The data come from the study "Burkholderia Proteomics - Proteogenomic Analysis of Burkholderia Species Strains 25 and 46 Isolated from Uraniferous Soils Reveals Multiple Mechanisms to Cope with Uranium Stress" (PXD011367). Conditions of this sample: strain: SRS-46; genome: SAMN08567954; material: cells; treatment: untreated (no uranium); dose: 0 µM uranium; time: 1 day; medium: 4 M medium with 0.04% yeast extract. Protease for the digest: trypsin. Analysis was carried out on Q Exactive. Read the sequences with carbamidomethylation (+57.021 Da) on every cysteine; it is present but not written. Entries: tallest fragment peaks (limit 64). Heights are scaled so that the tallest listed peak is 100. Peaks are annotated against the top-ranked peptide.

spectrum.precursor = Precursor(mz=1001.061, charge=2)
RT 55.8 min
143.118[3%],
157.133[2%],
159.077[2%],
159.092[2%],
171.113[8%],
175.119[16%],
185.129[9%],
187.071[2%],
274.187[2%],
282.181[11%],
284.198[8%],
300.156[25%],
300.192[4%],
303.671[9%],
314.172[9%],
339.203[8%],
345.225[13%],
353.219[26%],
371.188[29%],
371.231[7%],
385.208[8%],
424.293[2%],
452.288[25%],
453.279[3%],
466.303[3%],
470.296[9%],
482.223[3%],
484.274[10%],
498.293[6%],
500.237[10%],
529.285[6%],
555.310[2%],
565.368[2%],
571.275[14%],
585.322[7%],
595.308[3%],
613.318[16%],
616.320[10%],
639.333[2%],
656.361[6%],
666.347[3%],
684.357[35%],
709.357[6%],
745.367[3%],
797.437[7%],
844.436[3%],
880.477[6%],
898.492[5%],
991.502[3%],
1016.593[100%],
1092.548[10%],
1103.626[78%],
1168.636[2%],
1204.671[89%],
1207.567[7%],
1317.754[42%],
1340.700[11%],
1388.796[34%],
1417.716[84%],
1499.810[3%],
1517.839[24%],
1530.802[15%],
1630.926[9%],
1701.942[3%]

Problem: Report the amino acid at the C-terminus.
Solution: Arginine, R.

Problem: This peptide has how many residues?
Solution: It contains 19 residues.

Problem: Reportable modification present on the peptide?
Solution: No modifications to list.

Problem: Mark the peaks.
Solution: 175.12 [y1 +R], 274.19 [y2 +V], 345.23 [y3 +A], 1016.59 [y9], 1103.63 [y10 +S], 1204.67 [y11 +T], 1317.75 [y12 +L], 1388.80 [y13 +A], 1517.84 [y14 +E], 1630.93 [y15 +L], 1701.94 [y16 +A], 187.07 [b2 +DA], 300.16 [b3 +I], 371.19 [b4 +A], 484.27 [b5 +L], 613.32 [b6 +E], 684.36 [b7 +A], 797.44 [b8 +L], 898.49 [b9 +T], 1499.81 [y14-H2O], 595.31 [b6-H2O], 666.35 [b7-H2O], 880.48 [b9-H2O], 159.08 [a2], 585.32 [a6], 656.36 [a7], 157.13 [internal AI-CO], 185.13 [internal AI], 314.17 [internal ALE], 385.21 [internal ALEA]

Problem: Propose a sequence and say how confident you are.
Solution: DAIALEALTSPYANLIAVR (0.99)
Likely co-fragmented peptide: AVLSVLPLDTFVDTPAWR (2+), giving 171.11 [b2], 284.20 [b3], 371.23 [b4], 470.30 [b5], 529.29 [y4], 745.37 [y6], 844.44 [y7], 991.50 [y8], 1092.55 [y9], 1417.72 [y12], 1530.80 [y13]